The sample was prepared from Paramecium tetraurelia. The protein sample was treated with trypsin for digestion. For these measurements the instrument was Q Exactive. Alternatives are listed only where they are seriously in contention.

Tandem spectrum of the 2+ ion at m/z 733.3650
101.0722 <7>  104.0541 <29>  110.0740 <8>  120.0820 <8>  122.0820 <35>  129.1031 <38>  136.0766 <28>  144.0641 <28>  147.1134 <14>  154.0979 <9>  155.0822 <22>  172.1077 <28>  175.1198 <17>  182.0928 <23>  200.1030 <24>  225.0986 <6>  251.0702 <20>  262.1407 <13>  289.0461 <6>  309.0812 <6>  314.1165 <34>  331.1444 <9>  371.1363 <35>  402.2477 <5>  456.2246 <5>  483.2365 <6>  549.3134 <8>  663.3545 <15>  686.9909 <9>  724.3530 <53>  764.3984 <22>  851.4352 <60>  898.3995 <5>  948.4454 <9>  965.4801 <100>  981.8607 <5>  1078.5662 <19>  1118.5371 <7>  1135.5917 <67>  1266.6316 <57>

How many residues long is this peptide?
13 amino acid residues.

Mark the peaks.
175.1198,y1 +R
402.2477,y3 +NI
549.3134,y4 +F
663.3545,y5 +N
764.3984,y6 +T
851.4352,y7 +S
965.4801,y8 +N
483.2365,y8(2+)
1078.5662,y9 +L
1135.5917,y10 +G
1266.6316,y11 +M
200.1030,b2 +QA
331.1444,b3 +M
948.4454,y8-17
1118.5371,y10-17
182.0928,b2-18
314.1165,b3-17
371.1363,b4-17
101.0722,a1
172.1077,a2
724.3530,precursor-18(2+)
104.0541,imm(M)
120.0820,imm(F)

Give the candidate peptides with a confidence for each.
* QAMGLNSTNFNIR - confident, 99%

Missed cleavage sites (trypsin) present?
Missed sites: 0.